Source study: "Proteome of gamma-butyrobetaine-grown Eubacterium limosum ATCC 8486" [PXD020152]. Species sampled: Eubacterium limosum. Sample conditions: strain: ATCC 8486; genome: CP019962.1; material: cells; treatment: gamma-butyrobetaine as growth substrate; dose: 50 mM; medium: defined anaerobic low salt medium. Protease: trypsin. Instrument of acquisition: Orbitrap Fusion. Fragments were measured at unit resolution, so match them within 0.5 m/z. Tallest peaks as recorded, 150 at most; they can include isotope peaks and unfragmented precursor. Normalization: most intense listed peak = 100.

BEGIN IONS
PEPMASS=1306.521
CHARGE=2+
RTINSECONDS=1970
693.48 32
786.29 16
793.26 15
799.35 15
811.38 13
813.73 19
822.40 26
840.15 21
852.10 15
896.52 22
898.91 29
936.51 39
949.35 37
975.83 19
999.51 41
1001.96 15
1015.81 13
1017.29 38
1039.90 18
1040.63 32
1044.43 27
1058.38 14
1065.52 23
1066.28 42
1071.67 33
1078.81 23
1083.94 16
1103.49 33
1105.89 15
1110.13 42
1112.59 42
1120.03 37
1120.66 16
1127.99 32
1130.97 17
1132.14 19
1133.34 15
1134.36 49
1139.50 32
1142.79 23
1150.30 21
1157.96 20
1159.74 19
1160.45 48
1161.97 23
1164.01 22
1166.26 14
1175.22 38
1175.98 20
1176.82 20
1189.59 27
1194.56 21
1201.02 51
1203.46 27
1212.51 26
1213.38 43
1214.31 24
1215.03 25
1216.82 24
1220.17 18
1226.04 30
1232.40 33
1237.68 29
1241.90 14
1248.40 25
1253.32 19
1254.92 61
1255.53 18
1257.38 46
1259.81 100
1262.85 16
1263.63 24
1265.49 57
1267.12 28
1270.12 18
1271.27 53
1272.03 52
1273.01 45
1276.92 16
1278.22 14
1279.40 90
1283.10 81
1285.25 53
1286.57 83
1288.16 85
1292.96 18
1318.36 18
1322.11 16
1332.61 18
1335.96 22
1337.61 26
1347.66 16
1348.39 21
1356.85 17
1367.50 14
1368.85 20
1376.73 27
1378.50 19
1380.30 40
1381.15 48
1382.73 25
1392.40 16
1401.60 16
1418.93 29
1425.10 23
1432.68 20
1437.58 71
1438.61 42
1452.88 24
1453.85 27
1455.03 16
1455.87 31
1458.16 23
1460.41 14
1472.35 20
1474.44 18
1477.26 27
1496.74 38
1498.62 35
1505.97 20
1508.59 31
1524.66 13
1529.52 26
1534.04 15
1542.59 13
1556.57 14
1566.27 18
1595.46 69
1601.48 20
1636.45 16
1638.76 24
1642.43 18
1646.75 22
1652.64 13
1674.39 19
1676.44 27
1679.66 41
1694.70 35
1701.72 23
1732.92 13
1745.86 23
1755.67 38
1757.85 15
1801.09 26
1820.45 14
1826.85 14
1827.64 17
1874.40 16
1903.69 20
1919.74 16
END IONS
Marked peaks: {"1212.51": "y11", "1283.10": "y12", "1380.30": "y13", "1437.58": "y14", "1508.59": "y15", "1595.46": "y16", "1755.67": "y17", "1044.43": "y20(2+)", "1017.29": "b8", "1175.22": "b10", "1232.40": "b11", "1676.44": "b15", "1438.61": "y14 iso1"}
Rank 1: DFMMTC[+57.0215]AC[+57.0215]SAGPAFEGGEISC[+57.0215]GTR
Match confidence: secure, 99%
Bonds covered: 9 of 23
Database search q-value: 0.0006
Residues whose order the peaks leave open: D1-M4, T5-A7, F14-E15, G16-R24